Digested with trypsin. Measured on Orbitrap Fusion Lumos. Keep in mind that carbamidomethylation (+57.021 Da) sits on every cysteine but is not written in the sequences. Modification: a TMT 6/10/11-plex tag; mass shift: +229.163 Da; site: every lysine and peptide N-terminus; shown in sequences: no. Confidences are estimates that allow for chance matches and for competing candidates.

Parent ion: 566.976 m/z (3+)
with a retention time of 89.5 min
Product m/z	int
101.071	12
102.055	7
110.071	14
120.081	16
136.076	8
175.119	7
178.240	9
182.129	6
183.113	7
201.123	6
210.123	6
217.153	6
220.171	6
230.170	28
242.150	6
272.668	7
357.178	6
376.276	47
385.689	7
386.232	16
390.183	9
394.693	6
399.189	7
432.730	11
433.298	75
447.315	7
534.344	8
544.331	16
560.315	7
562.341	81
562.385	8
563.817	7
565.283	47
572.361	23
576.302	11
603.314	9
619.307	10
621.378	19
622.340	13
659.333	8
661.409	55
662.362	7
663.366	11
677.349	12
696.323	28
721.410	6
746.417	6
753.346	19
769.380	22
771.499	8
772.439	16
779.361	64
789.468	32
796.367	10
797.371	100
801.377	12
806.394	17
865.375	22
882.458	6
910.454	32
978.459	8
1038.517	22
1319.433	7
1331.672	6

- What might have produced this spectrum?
  GYDMTIQVEGK (99%)

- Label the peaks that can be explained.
  b5: 797.371
y3: 562.341
y2: 433.298
b5-H2O: 779.361
y4: 661.409
y1: 376.276
b3: 565.283
b6: 910.454
y5: 789.468
b4: 696.323
tag ion: 230.170
b7: 1038.517
a5: 769.380
y5-NH3: 772.439
y5-H2O 2+: 386.232
y3-H2O: 544.331
Q immonium: 101.071
Y immonium: 136.076
y3-H2O 2+: 272.668
E immonium: 102.055
int IQ: 242.150
int QVE: 357.178
y2 2+: 217.153
a6: 882.458

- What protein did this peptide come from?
  Pregnancy zone protein-like (PZP, A0ABI7YCX2), residues 313 to 323.

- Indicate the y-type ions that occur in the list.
  y1, y2, y3, y4 and y5.